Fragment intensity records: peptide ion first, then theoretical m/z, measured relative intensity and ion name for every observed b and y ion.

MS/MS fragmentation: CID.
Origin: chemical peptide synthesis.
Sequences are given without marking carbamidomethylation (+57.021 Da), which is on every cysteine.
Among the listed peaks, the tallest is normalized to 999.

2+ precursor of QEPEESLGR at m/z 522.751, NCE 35
peak 394.20 I=999 = y7^2+
peak 787.39 I=460 = y7
peak 432.26 I=220 = y4
peak 258.11 I=120 = b2
peak 232.14 I=110 = y2
peak 561.30 I=80 = y5
peak 345.22 I=60 = y3
peak 458.72 I=50 = y8^2+
peak 175.12 I=20 = y1
peak 690.34 I=20 = y6
peak 484.20 I=10 = b4
peak 613.25 I=10 = b5

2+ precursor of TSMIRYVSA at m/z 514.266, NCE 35
peak 851.44 I=999 = b7
peak 469.74 I=440 = b8^2+
peak 177.09 I=300 = y2
peak 839.44 I=280 = y7
peak 426.23 I=200 = b7^2+
peak 595.32 I=170 = y5
peak 708.40 I=170 = y6
peak 420.23 I=130 = y7^2+
peak 589.31 I=90 = b5
peak 433.21 I=80 = b4
peak 752.38 I=70 = b6
peak 189.09 I=60 = b2
peak 439.22 I=60 = y4
peak 320.13 I=40 = b3
peak 276.16 I=30 = y3
peak 376.69 I=20 = b6^2+
peak 463.74 I=20 = y8^2+
peak 926.48 I=20 = y8
peak 938.48 I=20 = b8

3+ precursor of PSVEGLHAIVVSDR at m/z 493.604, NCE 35
peak 691.38 I=999 = y13^2+
peak 396.21 I=769 = b8^2+
peak 360.69 I=629 = b7^2+
peak 575.31 I=529 = y5
peak 647.86 I=509 = y12^2+
peak 476.25 I=480 = y4
peak 452.75 I=360 = b9^2+
peak 598.33 I=310 = y11^2+
peak 688.40 I=310 = y6
peak 759.44 I=220 = y7
peak 533.80 I=210 = y10^2+
peak 448.75 I=170 = y8^2+
peak 377.18 I=120 = y3
peak 175.12 I=90 = y1
peak 470.22 I=80 = b5
peak 583.31 I=80 = b6
peak 185.09 I=70 = b2
peak 502.28 I=70 = b10^2+
peak 652.85 I=70 = b13^2+
peak 720.37 I=70 = b7
peak 791.40 I=70 = b8
peak 413.20 I=60 = b4
peak 551.82 I=50 = b11^2+
peak 288.16 I=40 = y5^2+
peak 896.49 I=40 = y8
peak 904.49 I=40 = b9
peak 284.16 I=30 = b3
peak 505.29 I=30 = y9^2+
peak 595.33 I=30 = b12^2+
peak 1003.56 I=30 = b10
peak 290.15 I=20 = y2
peak 344.70 I=20 = y6^2+
peak 380.22 I=20 = y7^2+
peak 1009.58 I=10 = y9

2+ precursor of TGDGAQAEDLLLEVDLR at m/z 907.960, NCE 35
peak 631.34 I=999 = y5
peak 744.43 I=888 = y6
peak 1285.70 I=666 = y11
peak 857.51 I=611 = y7
peak 502.30 I=555 = y4
peak 1214.66 I=500 = y10
peak 1085.62 I=444 = y9
peak 845.33 I=333 = b9
peak 970.59 I=333 = y8
peak 1184.58 I=333 = b12
peak 1313.62 I=333 = b13
peak 1413.76 I=333 = y12
peak 403.23 I=278 = y3
peak 1071.50 I=278 = b11
peak 1412.69 I=222 = b14
peak 530.22 I=166 = b6
peak 601.26 I=166 = b7
peak 730.30 I=166 = b8
peak 958.41 I=166 = b10
peak 288.20 I=111 = y2
peak 828.93 I=111 = y15^2+
peak 1527.72 I=111 = b15
peak 402.16 I=55 = b5
peak 1640.80 I=55 = b16

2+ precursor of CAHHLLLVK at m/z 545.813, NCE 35
peak 430.28 I=999 = y7^2+
peak 944.51 I=679 = b8
peak 423.23 I=434 = b7^2+
peak 845.45 I=434 = b7
peak 732.36 I=415 = b6
peak 722.49 I=396 = y6
peak 472.35 I=358 = y4
peak 506.19 I=245 = b4
peak 369.13 I=226 = b3
peak 246.18 I=207 = y2
peak 359.27 I=207 = y3
peak 859.55 I=207 = y7
peak 585.43 I=189 = y5
peak 465.80 I=151 = y8^2+
peak 366.68 I=113 = b6^2+
peak 619.28 I=113 = b5
peak 361.75 I=94 = y6^2+
peak 232.08 I=57 = b2
peak 236.68 I=57 = y4^2+
peak 310.14 I=38 = b5^2+
peak 253.60 I=19 = b4^2+

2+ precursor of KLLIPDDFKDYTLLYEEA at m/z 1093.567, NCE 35
peak 1049.04 I=999 = b17^2+
peak 1718.78 I=919 = y14
peak 468.35 I=649 = b4
peak 984.52 I=480 = b16^2+
peak 1675.93 I=360 = b14
peak 920.00 I=350 = b15^2+
peak 1562.85 I=300 = b13
peak 795.46 I=250 = b7
peak 1391.67 I=250 = y11
peak 838.42 I=230 = y7
peak 1185.65 I=170 = b10
peak 1070.62 I=150 = b9
peak 1506.70 I=140 = y12
peak 680.43 I=130 = b6
peak 1348.71 I=130 = b11
peak 1449.76 I=120 = b12
peak 942.53 I=110 = b8
peak 696.34 I=80 = y11^2+
peak 1001.48 I=80 = y8
peak 511.20 I=70 = y4
peak 355.27 I=60 = b3
peak 781.93 I=60 = b13^2+
peak 859.89 I=60 = y14^2+
peak 1244.60 I=60 = y10
peak 1831.86 I=60 = y15
peak 624.29 I=50 = y5
peak 1029.52 I=50 = y17^2+
peak 737.37 I=40 = y6
peak 1838.99 I=40 = b15
peak 593.33 I=30 = b10^2+
peak 811.37 I=30 = y13^2+
peak 1621.73 I=30 = y13
peak 1944.95 I=30 = y16
peak 535.82 I=20 = b9^2+
peak 565.41 I=20 = b5
peak 674.86 I=20 = b11^2+
peak 725.38 I=20 = b12^2+
peak 916.44 I=20 = y15^2+
peak 753.85 I=10 = y12^2+
peak 972.98 I=10 = y16^2+
peak 1116.51 I=10 = y9

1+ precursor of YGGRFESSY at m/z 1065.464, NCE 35
peak 902.40 I=999 = y8
peak 710.33 I=450 = b6
peak 434.21 I=170 = b4
peak 884.39 I=160 = b8
peak 845.38 I=80 = y7
peak 581.28 I=60 = b5
peak 797.36 I=60 = b7
peak 788.36 I=30 = y6

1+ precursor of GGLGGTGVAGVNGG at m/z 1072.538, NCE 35
peak 826.44 I=999 = b11
peak 940.48 I=879 = b12
peak 845.41 I=559 = y11
peak 997.51 I=480 = b13
peak 474.23 I=320 = y6
peak 630.32 I=320 = y8
peak 670.35 I=280 = b9
peak 788.39 I=240 = y10
peak 958.50 I=240 = y12
peak 599.31 I=160 = b8
peak 727.37 I=160 = b10
peak 731.37 I=120 = y9
peak 573.30 I=80 = y7

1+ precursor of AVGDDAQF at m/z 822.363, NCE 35
peak 657.28 I=999 = b7
peak 529.23 I=250 = b6
peak 652.26 I=250 = y6
peak 458.19 I=180 = b5
peak 294.14 I=60 = y2
peak 595.24 I=50 = y5
peak 343.16 I=30 = b4
peak 365.18 I=30 = y3
peak 480.21 I=20 = y4
peak 751.33 I=20 = y7

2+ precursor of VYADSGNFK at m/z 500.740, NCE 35
peak 738.34 I=999 = y7
peak 263.14 I=320 = b2
peak 667.30 I=170 = y6
peak 552.28 I=80 = y5
peak 334.18 I=70 = b3
peak 901.41 I=70 = y8
peak 451.21 I=50 = y8^2+
peak 465.25 I=50 = y4
peak 449.20 I=40 = b4
peak 536.24 I=20 = b5
peak 854.37 I=20 = b8
peak 294.18 I=10 = y2

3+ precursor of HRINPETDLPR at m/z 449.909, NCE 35
peak 374.20 I=999 = b6^2+
peak 601.33 I=742 = y5
peak 482.24 I=405 = b8^2+
peak 385.26 I=391 = y3
peak 521.29 I=283 = b4
peak 414.22 I=270 = y7^2+
peak 500.28 I=216 = y4
peak 424.72 I=203 = b7^2+
peak 261.15 I=149 = b4^2+
peak 309.68 I=149 = b5^2+
peak 272.17 I=81 = y2
peak 301.17 I=54 = y5^2+
peak 605.83 I=54 = y10^2+
peak 747.39 I=54 = b6
peak 294.17 I=40 = b2
peak 365.69 I=40 = y6^2+
peak 407.25 I=40 = b3
peak 538.78 I=40 = b9^2+
peak 730.37 I=40 = y6
peak 827.43 I=40 = y7
peak 175.12 I=13 = y1
peak 587.30 I=13 = b10^2+

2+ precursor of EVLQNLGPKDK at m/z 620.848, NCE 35
peak 506.79 I=999 = y9^2+
peak 544.31 I=649 = y5
peak 771.44 I=549 = y7
peak 899.49 I=350 = y8
peak 1012.58 I=350 = y9
peak 487.29 I=300 = y4
peak 657.39 I=250 = y6
peak 1094.58 I=250 = b10
peak 556.33 I=200 = y10^2+
peak 754.41 I=200 = b7
peak 262.14 I=150 = y2
peak 229.12 I=100 = b2
peak 490.28 I=100 = b9^2+
peak 584.30 I=100 = b5
peak 697.39 I=100 = b6
peak 342.20 I=50 = b3
peak 450.25 I=50 = y8^2+
peak 470.26 I=50 = b4
peak 979.56 I=50 = b9

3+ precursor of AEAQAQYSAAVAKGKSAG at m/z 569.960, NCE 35
peak 754.40 I=999 = y16^2+
peak 654.85 I=400 = y14^2+
peak 718.88 I=330 = y15^2+
peak 619.33 I=280 = y13^2+
peak 555.30 I=180 = y12^2+
peak 473.77 I=100 = y11^2+
peak 201.09 I=90 = b2
peak 272.12 I=40 = b3
peak 400.18 I=40 = b4
peak 471.22 I=30 = b5
peak 547.32 I=30 = y6
peak 618.36 I=30 = y7
peak 419.22 I=20 = y5
peak 717.43 I=20 = y8
peak 737.89 I=20 = b15^2+
peak 394.73 I=10 = y9^2+
peak 430.25 I=10 = y10^2+
peak 599.28 I=10 = b6
peak 781.40 I=10 = b16^2+
peak 788.46 I=10 = y9
peak 818.92 I=10 = y17^2+